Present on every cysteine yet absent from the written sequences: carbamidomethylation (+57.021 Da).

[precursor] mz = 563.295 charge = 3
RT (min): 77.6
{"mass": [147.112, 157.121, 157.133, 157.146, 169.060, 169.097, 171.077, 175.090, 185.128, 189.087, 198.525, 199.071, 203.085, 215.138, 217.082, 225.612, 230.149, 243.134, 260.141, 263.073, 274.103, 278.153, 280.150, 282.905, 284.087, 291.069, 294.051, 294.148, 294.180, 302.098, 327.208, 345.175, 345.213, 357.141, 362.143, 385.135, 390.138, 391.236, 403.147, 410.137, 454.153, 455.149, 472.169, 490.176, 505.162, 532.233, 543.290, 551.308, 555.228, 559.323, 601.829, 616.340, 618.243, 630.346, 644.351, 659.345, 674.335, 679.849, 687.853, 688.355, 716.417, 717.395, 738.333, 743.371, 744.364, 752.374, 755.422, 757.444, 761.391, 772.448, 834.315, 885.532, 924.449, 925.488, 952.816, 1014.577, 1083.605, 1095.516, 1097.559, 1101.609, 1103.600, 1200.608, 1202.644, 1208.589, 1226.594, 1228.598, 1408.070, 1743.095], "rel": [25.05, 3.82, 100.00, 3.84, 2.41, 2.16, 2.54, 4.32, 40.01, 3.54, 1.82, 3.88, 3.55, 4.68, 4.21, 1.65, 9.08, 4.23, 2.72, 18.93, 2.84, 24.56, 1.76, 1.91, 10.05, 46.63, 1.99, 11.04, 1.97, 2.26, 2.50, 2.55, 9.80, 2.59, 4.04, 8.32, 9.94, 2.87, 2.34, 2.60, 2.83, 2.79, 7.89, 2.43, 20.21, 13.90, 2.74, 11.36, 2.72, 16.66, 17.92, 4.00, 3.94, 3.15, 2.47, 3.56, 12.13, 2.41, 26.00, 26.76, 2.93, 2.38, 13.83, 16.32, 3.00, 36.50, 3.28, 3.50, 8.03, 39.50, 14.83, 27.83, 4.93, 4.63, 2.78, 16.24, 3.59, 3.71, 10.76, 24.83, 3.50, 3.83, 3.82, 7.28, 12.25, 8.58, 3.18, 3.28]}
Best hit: ALEGDTSEIGRPAIMK (confidence 0.99)
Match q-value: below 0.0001
Protein match: Elongation factor Tu (tuf, Q6MJ00)
Residues: 178-193
Observed mass: 1686.863 Da
Peak labels: a(2) at 157.133, b(2) at 185.128, y(7) at 772.448, y(14) 2+ at 752.374, y(8) at 885.532, y(13) 2+ iso1 at 688.355, y(13) 2+ at 687.853, y(1) at 147.112, y(10) at 1101.609, y(2) at 278.153, y(11) 2+ at 601.829, y(5) at 559.323, y(14)-H2O 2+ at 743.371, y(9) at 1014.577, b(12) at 1226.594, y(10) 2+ at 551.308, internal EGD-H2O at 284.087, b(12)-H2O at 1208.589, internal LE-CO at 215.138, internal LE at 243.134, internal DT at 217.082, internal DT-H2O at 199.071, y(11) at 1202.644, y(10)-H2O at 1083.605, y(12) 2+ at 659.345, internal TS at 189.087, y(7)-NH3 at 755.422, y(3) at 391.236, internal GDT at 274.103, y(2)-H2O at 260.141, internal TS-H2O at 171.077, internal EGDT at 403.147, internal EGD at 302.098, internal PA at 169.097

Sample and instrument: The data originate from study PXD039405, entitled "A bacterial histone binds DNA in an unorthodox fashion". Sample conditions: organism: Bdellovibrio bacteriovorus; material: cells; extract: whole cell extract; method: Q Exactive, HCD, 120 min gradient. The proteins underwent trypsin digestion. MS/MS fragmentation: HCD.